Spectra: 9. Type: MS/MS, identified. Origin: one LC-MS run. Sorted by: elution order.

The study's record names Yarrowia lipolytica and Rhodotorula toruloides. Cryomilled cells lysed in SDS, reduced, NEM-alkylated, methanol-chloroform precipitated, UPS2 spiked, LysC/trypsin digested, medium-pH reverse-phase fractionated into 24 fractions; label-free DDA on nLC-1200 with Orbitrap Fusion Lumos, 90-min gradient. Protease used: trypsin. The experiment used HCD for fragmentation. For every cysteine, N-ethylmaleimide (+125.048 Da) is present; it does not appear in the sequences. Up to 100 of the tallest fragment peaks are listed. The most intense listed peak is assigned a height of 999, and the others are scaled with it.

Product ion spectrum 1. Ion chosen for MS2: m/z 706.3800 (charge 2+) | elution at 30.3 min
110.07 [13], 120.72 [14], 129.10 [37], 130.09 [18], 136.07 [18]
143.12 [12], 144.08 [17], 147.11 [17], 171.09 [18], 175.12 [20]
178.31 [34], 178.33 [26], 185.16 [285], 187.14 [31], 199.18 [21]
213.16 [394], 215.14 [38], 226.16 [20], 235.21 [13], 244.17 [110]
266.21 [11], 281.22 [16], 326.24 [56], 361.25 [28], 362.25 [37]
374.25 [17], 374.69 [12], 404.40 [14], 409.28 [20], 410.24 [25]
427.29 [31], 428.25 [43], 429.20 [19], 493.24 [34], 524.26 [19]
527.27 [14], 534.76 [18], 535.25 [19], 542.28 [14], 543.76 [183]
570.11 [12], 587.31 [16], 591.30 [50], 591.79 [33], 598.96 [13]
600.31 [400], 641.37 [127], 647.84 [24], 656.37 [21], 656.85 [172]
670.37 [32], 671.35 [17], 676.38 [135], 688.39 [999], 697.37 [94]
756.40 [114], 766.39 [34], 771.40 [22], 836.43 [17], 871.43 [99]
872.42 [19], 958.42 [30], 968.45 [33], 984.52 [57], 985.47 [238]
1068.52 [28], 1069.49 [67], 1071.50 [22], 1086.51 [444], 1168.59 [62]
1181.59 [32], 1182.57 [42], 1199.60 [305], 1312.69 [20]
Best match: VLLTNDDGRPSPK
Certainty: firm, 99%
Residues whose order the peaks leave open: G8-R9, P10-S11
Fragment annotation: y1-H2O at 129.10, y1-NH3 at 130.09, y1 at 147.11, a2 at 185.16, internal LT-CO at 187.14, b2 at 213.16, internal LT at 215.14, y2-H2O at 226.16, y2 at 244.17, b3 at 326.24, b4-H2O at 409.28, y4-H2O at 410.24, b4 at 427.29, y4 at 428.25, y9^2 at 493.24, y10-H2O^2 at 534.76, y10-NH3^2 at 535.25, y10^2 at 543.76, y11-H2O^2 at 591.30, y11-NH3^2 at 591.79, y11^2 at 600.31, y6 at 641.37, y12-H2O^2 at 647.84, b6 at 656.37, y12^2 at 656.85, precursor-H2O^2 at 697.37, y7 at 756.40, y8 at 871.43, y9-NH3 at 968.45, b9 at 984.52, y9 at 985.47, y10-H2O at 1068.52, y10-NH3 at 1069.49, y10 at 1086.51, b11 at 1168.59, y11-H2O at 1181.59, y11-NH3 at 1182.57, y11 at 1199.60, y12 at 1312.69

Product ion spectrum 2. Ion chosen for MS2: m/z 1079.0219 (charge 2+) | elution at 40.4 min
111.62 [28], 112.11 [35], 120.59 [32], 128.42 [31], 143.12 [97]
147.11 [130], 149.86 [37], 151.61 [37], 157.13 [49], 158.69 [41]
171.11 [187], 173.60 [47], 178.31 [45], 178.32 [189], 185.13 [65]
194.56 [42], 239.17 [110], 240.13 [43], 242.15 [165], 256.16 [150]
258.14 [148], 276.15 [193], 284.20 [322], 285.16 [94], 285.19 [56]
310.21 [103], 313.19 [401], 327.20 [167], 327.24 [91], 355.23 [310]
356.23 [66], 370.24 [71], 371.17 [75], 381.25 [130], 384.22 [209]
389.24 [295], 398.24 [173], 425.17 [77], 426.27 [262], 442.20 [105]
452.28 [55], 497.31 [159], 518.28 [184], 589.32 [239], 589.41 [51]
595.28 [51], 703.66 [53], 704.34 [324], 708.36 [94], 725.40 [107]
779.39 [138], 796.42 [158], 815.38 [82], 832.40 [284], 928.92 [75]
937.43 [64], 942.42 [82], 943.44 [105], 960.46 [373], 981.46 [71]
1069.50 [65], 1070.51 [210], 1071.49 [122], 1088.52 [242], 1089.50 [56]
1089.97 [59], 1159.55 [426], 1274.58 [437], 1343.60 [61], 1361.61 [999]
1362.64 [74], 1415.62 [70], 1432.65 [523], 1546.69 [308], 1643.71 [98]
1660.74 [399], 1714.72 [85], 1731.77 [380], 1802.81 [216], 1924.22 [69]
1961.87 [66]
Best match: VAIAAANNASDAQQQDAELEK
Certainty: firm, 99%
Residues whose order the peaks leave open: V1-A2
Fragment annotation: a2 at 143.12, y1 at 147.11, internal AI-CO at 157.13, b2 at 171.11, internal AI at 185.13, internal AIA at 256.16, y2-H2O at 258.14, y2 at 276.15, b3 at 284.20, internal AIAA at 327.20, a4 at 327.24, b4 at 355.23, internal AANN at 371.17, y3 at 389.24, b5 at 426.27, b6 at 497.31, y4 at 518.28, y5 at 589.32, y6 at 704.34, b8-NH3 at 708.36, b8 at 725.40, b9-NH3 at 779.39, b9 at 796.42, y7-NH3 at 815.38, y7 at 832.40, y18-NH3^2 at 928.92, y18^2 at 937.43, y8-NH3 at 943.44, y8 at 960.46, b11-NH3 at 981.46, precursor-NH3^2 at 1070.51, y9-NH3 at 1071.49, y9 at 1088.52, y10 at 1159.55, y11 at 1274.58, y12-H2O at 1343.60, y12 at 1361.61, y13-NH3 at 1415.62, y13 at 1432.65, y14 at 1546.69, y15-NH3 at 1643.71, y15 at 1660.74, y16-NH3 at 1714.72, y16 at 1731.77, y17 at 1802.81

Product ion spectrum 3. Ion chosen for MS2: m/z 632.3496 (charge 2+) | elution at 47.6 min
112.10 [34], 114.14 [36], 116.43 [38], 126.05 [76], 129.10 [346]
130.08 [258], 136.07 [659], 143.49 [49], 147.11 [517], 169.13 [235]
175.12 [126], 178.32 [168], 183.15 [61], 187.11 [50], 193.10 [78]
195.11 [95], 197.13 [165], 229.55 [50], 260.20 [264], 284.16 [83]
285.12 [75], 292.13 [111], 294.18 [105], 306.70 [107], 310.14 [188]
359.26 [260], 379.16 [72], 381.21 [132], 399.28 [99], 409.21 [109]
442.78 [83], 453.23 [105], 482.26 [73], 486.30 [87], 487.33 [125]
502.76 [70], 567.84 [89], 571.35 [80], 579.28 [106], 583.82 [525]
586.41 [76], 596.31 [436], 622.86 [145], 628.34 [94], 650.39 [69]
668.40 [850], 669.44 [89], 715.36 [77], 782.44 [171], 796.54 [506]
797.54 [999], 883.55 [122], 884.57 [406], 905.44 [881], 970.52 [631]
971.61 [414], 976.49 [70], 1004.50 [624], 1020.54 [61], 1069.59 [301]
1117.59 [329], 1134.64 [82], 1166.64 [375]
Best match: PPVSTNPPDVLK
Certainty: firm, 99%
Residues whose order the peaks leave open: P8-D9
Fragment annotation: y1-H2O at 129.10, y1-NH3 at 130.08, y1 at 147.11, internal PV-CO at 169.13, internal VS at 187.11, b2 at 195.11, internal PV at 197.13, y2 at 260.20, internal PVS at 284.16, b3 at 294.18, internal PPD at 310.14, y3 at 359.26, b4 at 381.21, internal PPDV at 409.21, b5 at 482.26, y5 at 571.35, b6-NH3 at 579.28, y11^2 at 583.82, b6 at 596.31, y6-H2O at 650.39, y6 at 668.40, y7 at 782.44, b9 at 905.44, y9 at 970.52, b10 at 1004.50, y10 at 1069.59, b11 at 1117.59, y11 at 1166.64

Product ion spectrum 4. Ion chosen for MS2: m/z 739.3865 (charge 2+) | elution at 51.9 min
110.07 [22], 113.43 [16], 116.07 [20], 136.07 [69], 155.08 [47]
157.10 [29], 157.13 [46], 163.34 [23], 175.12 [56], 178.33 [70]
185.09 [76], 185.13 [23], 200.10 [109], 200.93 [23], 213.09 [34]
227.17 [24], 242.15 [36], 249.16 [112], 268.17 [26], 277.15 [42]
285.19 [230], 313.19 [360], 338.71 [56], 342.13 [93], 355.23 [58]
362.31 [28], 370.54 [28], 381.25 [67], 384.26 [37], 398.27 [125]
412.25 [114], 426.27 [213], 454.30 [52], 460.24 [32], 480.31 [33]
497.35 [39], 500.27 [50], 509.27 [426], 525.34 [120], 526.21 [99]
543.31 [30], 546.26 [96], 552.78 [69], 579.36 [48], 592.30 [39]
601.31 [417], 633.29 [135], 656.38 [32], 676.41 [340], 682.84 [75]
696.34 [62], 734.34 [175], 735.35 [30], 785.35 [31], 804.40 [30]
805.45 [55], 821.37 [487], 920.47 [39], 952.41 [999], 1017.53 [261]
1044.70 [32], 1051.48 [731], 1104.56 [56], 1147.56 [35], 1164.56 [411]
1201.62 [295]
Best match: LYPSPDEPPPPIR
Certainty: firm, 99%
Residues whose order the peaks leave open: P9-I12
Fragment annotation: imm Y at 136.07, y1 at 175.12, a2 at 249.16, b2 at 277.15, y6^2 at 338.71, internal PDE at 342.13, y9-H2O^2 at 500.27, y9^2 at 509.27, internal PSPDE at 526.21, y10^2 at 552.78, y5 at 579.36, y11-H2O^2 at 592.30, y11^2 at 601.31, y6 at 676.41, y12^2 at 682.84, y7 at 805.45, y8 at 920.47, y9 at 1017.53, y10 at 1104.56, y11 at 1201.62

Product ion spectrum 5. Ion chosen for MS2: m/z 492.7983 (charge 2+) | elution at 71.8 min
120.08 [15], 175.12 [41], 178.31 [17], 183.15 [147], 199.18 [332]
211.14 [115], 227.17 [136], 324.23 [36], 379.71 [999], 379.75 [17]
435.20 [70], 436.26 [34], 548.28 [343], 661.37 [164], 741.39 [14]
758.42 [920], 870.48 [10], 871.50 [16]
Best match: ILPLLMER
Certainty: firm, 99%
Residues whose order the peaks leave open: M6-E7
Fragment annotation: y1 at 175.12, internal LP-CO at 183.15, a2 at 199.18, internal LP at 211.14, b2 at 227.17, b3 at 324.23, y6^2 at 379.71, y3 at 435.20, y7^2 at 436.26, y4 at 548.28, y5 at 661.37, y6-NH3 at 741.39, y6 at 758.42, y7 at 871.50

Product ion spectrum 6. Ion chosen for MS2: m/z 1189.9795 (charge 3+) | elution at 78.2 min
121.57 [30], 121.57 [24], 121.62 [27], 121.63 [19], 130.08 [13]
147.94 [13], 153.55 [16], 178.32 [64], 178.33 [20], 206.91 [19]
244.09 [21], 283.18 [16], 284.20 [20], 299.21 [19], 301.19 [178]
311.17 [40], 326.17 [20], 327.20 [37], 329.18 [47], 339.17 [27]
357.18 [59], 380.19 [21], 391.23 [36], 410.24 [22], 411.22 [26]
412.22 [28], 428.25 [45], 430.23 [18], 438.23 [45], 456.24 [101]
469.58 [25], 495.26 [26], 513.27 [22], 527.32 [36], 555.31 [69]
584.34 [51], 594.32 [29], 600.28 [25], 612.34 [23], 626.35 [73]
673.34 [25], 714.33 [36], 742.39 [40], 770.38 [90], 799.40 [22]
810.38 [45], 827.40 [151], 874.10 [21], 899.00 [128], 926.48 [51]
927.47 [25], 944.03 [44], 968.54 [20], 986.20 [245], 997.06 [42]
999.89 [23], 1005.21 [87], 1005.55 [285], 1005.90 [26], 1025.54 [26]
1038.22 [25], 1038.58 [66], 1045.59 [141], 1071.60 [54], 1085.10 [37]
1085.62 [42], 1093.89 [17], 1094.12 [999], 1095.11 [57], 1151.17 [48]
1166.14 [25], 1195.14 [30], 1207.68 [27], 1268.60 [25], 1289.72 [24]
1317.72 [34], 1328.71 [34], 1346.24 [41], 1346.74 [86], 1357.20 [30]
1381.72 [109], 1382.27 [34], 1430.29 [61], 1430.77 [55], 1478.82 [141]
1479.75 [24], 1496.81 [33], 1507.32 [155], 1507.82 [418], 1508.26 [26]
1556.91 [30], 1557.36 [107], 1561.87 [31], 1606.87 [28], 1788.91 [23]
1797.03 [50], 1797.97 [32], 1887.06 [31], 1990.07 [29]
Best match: EGGIVVGPPAGGYNIPPPVPGATGPRPLPAGVPVEPGK
Certainty: good, 90%
Residues whose order the peaks leave open: E1-G3, P9-A10, G12-Y13, N14-I15, P18-V19, P20-V32, P33-V34, P36-K38
Fragment annotation: y1-NH3 at 130.08, b3 at 244.09, y3-H2O at 283.18, y3 at 301.19, internal PVE at 326.17, internal GGIV at 327.20, a4 at 329.18, b4-H2O at 339.17, b4 at 357.18, internal PPAGG at 380.19, internal PPPV at 391.23, y4-H2O at 412.22, a5 at 428.25, y4 at 430.23, b5-H2O at 438.23, b5 at 456.24, a6 at 527.32, b6 at 555.31, a7 at 584.34, b7-H2O at 594.32, b7 at 612.34, y6 at 626.35, y19^2 at 899.00, y21^2 at 997.06, y22^2 at 1045.59, y23-H2O^2 at 1085.10, y23-NH3^2 at 1085.62, y23^2 at 1094.12, y25^2 at 1207.68, y27^2 at 1317.72, y28^2 at 1346.24, y28^2+i at 1346.74, b15 at 1381.72, y30^2 at 1430.29, y31^2 at 1478.82, y32^2 at 1507.32, y32^2+i at 1507.82, y19 at 1797.03

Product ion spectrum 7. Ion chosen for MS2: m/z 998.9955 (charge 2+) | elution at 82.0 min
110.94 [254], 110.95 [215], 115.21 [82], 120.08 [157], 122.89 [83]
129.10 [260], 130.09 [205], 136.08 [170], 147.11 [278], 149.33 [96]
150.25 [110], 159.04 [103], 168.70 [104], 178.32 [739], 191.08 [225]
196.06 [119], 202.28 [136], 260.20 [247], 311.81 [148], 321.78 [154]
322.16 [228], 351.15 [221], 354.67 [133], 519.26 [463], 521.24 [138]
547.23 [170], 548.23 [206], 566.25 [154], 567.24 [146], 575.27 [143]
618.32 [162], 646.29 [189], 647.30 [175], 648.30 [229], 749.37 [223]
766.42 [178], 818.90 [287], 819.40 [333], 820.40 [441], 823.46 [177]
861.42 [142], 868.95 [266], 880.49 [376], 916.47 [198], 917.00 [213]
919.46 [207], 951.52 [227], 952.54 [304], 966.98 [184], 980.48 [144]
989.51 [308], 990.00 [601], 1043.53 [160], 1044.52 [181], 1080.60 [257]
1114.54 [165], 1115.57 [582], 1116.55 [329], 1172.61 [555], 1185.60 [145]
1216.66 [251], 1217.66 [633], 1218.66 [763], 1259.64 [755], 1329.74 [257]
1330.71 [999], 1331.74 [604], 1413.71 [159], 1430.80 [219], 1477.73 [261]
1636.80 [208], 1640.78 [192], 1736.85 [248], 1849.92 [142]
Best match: GLVSYM(ox)ASGPVVAMVWEGK
Certainty: firm, 99%
Residues whose order the peaks leave open: G1-S4, G9-V11, W16-G18
Fragment annotation: y1-H2O at 129.10, y1-NH3 at 130.09, imm Y at 136.08, y1 at 147.11, y4 at 519.26, y5 at 618.32, y6 at 749.37, y7 at 820.40, y8 at 919.46, precursor-H2O^2 at 990.00, y11 at 1172.61, y12 at 1259.64, y13 at 1330.71, y14-CH4SO at 1413.71, y14 at 1477.73, y15 at 1640.78

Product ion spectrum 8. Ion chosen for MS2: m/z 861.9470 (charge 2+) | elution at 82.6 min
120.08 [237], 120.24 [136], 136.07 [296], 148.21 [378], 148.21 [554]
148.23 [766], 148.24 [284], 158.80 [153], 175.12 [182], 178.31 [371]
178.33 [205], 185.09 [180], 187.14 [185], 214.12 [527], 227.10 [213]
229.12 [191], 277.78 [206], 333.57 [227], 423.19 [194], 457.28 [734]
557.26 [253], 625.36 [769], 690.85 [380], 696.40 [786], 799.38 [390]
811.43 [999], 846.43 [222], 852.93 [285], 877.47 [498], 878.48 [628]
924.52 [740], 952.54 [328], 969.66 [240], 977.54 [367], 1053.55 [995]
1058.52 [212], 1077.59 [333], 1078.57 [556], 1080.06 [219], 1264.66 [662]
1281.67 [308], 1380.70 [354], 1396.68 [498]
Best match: VNLDDLELDAPAPAAAK
Certainty: firm, 99%
Residues whose order the peaks leave open: V1-N2, P11-A12, P13-K17
Fragment annotation: b2 at 214.12, internal LD at 229.12, y5 at 457.28, b5 at 557.26, y7 at 625.36, y8 at 696.40, b7 at 799.38, y9 at 811.43, precursor-H2O^2 at 852.93, y10 at 924.52, y11 at 1053.55, y13 at 1281.67, y14 at 1396.68

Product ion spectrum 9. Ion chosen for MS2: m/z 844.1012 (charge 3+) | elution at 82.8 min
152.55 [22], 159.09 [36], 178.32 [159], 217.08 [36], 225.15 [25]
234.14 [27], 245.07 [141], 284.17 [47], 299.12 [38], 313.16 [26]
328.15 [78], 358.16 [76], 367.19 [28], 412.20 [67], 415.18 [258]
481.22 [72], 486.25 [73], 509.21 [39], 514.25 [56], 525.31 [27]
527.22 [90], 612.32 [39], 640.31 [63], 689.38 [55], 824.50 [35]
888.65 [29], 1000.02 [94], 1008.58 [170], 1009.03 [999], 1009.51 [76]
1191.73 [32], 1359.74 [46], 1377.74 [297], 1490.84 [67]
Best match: DELGVPGWADLPNGTPSSLVQIHK
Certainty: good, 90%
Residues whose order the peaks leave open: D1-E2, P6-D10, P12-T15, P16-S17, S18-V20, Q21-I22, H23-K24
Fragment annotation: imm W at 159.09, a2 at 217.08, b2 at 245.07, y2 at 284.17, b3 at 358.16, internal PGWA at 412.20, b4 at 415.18, a5 at 486.25, b5 at 514.25, y4 at 525.31, internal PGWAD at 527.22, internal PGWADL at 640.31, y13^2 at 689.38, y7 at 824.50, y19-H2O^2 at 1000.02, y9 at 1008.58, y19^2 at 1009.03, y13-H2O at 1359.74, y13 at 1377.74, y14 at 1490.84